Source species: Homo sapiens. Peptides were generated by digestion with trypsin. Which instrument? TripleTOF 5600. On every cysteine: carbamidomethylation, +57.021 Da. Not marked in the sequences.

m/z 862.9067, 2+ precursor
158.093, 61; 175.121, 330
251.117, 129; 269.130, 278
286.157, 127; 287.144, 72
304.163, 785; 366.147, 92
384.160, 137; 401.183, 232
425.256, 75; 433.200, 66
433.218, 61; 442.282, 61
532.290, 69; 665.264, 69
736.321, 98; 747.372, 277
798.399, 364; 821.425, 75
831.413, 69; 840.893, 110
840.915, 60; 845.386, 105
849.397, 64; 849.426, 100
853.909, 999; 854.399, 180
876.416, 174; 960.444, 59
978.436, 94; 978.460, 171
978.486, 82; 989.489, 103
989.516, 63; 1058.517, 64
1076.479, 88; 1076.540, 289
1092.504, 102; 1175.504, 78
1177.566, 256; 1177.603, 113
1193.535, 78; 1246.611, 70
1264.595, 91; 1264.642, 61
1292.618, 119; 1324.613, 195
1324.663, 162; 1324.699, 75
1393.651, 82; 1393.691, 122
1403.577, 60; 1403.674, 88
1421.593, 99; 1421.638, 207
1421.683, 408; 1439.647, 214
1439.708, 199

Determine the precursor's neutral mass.
1723.799 Da, the result of (m/z minus 1.00728) times 2.

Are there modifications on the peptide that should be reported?
No modifications to list.

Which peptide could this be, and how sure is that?
ERDFTSLENTVEER
P(correct): 0.99

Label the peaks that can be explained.
y1 = 175.121, y2 = 304.163, y3 = 433.200, y6 = 747.372, y7 = 876.416, y8 = 989.489, y9 = 1076.540, y10 = 1177.566, y11 = 1324.613, y12 = 1439.647, y13(2+) = 798.399, b2 = 286.157, b3 = 401.183, b6 = 736.321, b7 = 849.397, b8 = 978.460, b9 = 1092.504, b10 = 1193.535, b11 = 1292.618, b12 = 1421.638, y1-17 = 158.093, y9-18 = 1058.517, b2-17 = 269.130, b3-17 = 384.160, b7-18 = 831.413, b8-18 = 960.444, b12-18 = 1403.674, a7 = 821.425, p-18(2+) = 853.909, p-17(2+) = 854.399